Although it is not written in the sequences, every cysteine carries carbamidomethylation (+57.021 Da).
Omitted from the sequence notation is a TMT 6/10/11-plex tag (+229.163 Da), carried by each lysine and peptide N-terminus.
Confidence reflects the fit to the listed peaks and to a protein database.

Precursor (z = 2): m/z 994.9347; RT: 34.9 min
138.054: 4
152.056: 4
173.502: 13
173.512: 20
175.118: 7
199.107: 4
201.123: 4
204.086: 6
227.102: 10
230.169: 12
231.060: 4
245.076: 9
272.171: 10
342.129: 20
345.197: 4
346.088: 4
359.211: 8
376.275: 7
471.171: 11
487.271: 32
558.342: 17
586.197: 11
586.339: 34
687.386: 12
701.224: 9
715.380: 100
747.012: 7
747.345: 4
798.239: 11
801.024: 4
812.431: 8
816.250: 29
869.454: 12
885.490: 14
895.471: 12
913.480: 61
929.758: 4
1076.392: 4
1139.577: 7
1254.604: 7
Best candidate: EQVEPTPEDEDDDIE [confident, 99%]
Mods: only the fixed ones
Calculated monoisotopic mass: 1987.8585 Da
Mass error: -1.8 ppm
Bond coverage: 8 of 14
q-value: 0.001
Source protein: Retrotransposon-derived protein PEG10 (PEG10, Q86TG7)
Location: 46-60
Organism: Homo sapiens
Neutral mass: 1987.855 Da
Cleavage: one end was not made by the enzyme
Interpreted peaks:
- int PT, 199.107
- int EP, 227.102
- whole tag, 230.169
- int DD, 231.060
- int ED, 245.076
- int PED, 342.129
- int DDD, 346.088
- b1+, 359.211
- int PEDE, 471.171
- b2+, 487.271
- a3+, 558.342
- int PEDED, 586.197
- b3+, 586.339
- a4+, 687.386
- int PEDEDD, 701.224
- b4+, 715.380
- b5+, 812.431
- a6+, 885.490
- b6-H2O+, 895.471
- b6+, 913.480
- y9+, 1076.392
- b8+, 1139.577
- b9+, 1254.604

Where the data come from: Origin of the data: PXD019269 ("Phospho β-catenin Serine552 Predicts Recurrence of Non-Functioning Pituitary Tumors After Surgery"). Biological source: Homo sapiens. SDS lysis of frozen tumour tissue, pooling per subgroup, trypsin digestion, TMT 4-plex labelling, basic pH RP fractionation into 12 fractions, TiO2 phosphopeptide enrichment; nanoLC-MS/MS on Orbitrap Fusion/Velos, HCD, data-dependent. Recorded for this sample: material: pituitary tumour tissue; clinical group: non-functioning pituitary tumour; extract: TiO2 phosphopeptide enrichment; tmt channels: non-invasive/non-recurrent (126), invasive (127, 129), recurrent (130); fraction: bRPLC fraction 5. Cleaved with trypsin. Peptides were fragmented with HCD.